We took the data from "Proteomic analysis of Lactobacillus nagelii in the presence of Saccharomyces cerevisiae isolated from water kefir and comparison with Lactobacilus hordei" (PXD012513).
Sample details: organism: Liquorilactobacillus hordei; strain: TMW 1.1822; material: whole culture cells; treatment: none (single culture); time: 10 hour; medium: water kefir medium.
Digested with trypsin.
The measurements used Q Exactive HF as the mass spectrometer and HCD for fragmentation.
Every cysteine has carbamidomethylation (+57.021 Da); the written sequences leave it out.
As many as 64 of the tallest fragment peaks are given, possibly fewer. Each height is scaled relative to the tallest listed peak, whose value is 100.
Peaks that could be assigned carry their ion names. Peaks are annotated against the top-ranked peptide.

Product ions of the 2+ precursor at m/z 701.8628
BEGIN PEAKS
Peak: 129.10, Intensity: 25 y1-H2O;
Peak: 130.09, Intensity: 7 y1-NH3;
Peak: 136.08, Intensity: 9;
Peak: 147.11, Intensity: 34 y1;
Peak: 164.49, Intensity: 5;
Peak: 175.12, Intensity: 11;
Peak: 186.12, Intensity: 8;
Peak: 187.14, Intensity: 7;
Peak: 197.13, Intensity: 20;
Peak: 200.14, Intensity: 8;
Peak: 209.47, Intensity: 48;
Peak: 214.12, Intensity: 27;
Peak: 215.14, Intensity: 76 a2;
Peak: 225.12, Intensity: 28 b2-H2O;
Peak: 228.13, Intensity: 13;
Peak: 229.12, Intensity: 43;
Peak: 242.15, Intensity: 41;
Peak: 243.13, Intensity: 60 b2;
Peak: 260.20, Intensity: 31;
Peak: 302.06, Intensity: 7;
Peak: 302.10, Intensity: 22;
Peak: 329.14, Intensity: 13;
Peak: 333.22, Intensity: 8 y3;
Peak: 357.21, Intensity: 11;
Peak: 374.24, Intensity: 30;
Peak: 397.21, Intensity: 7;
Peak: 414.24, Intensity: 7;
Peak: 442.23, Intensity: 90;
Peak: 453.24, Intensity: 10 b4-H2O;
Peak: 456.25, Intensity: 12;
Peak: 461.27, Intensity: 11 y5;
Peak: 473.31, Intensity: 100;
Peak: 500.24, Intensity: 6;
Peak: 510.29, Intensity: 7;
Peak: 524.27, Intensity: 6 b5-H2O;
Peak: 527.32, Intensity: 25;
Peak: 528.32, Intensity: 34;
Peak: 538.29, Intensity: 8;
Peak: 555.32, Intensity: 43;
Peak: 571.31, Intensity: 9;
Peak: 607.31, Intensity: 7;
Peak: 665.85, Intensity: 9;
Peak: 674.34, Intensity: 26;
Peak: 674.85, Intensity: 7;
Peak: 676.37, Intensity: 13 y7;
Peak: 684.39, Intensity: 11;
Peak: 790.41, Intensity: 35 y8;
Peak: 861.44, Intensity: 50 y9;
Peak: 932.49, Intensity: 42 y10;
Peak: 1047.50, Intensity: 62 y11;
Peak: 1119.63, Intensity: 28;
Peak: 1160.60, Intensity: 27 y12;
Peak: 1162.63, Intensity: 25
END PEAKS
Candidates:
- EIIDAANNTGASVK (firm)
Monoisotopic mass: 1401.7100 Da
Error: +0.8 ppm
Cleavages seen: 9 of 13
Order not shown by the fragments: E1-I2, N8-T9, G10-A11, S12-V13